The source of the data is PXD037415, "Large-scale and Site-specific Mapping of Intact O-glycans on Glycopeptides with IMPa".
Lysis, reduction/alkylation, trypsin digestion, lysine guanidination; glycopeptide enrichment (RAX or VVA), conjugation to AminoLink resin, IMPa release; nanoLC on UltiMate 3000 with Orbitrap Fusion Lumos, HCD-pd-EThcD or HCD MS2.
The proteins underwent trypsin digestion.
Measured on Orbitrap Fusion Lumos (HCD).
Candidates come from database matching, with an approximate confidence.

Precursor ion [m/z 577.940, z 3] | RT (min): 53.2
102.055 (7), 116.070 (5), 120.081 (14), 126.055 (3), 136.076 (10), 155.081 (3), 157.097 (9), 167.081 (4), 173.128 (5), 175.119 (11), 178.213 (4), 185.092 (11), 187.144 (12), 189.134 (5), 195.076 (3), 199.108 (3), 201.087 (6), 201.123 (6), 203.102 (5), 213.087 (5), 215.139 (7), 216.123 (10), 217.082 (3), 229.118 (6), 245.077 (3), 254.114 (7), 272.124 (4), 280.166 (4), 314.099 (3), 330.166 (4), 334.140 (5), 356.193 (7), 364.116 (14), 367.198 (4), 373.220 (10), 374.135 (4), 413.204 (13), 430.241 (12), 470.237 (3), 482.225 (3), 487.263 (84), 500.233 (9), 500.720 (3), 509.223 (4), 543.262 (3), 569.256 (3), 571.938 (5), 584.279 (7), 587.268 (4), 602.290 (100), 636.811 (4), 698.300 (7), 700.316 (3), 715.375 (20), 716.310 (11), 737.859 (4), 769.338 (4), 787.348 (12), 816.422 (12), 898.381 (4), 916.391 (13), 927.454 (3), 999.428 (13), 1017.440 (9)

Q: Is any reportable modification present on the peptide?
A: No modification to report.

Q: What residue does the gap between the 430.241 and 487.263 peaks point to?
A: It works out to 57.022, which fits glycine (G) (residue mass 57.021).

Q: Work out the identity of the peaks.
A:
175.12,y1
373.22,y3
430.24,y4
487.26,y5
602.29,y6
715.38,y7
816.42,y8
185.09,b2
272.12,b3
500.23,b5
587.27,b6
716.31,b7
787.35,b8
916.39,b9
1017.44,b10
356.19,y3-NH3
470.24,y5-NH3
584.28,y6-H2O
927.45,y9-H2O
167.08,b2-H2O
254.11,b3-H2O
367.20,b4-H2O
482.23,b5-H2O
569.26,b6-H2O
698.30,b7-H2O
769.34,b8-H2O
898.38,b9-H2O
999.43,b10-H2O
157.10,a2
571.94,prec-H2O+++
155.08,int GP
173.13,int SL-CO
187.14,int TL-CO
199.11,int PT
201.09,int EA
201.12,int SL
215.14,int TL
217.08,int SE
229.12,int LD
330.17,int TLD
413.20,int PSLD
102.06,immonium E

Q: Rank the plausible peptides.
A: SPSLDSEAETLDGGPTR, probability 0.98

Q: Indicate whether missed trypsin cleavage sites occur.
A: The peptide contains none.

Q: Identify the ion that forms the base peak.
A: m/z 602.290, ion y6, the last 6 residues (DGGPTR), charge 1+.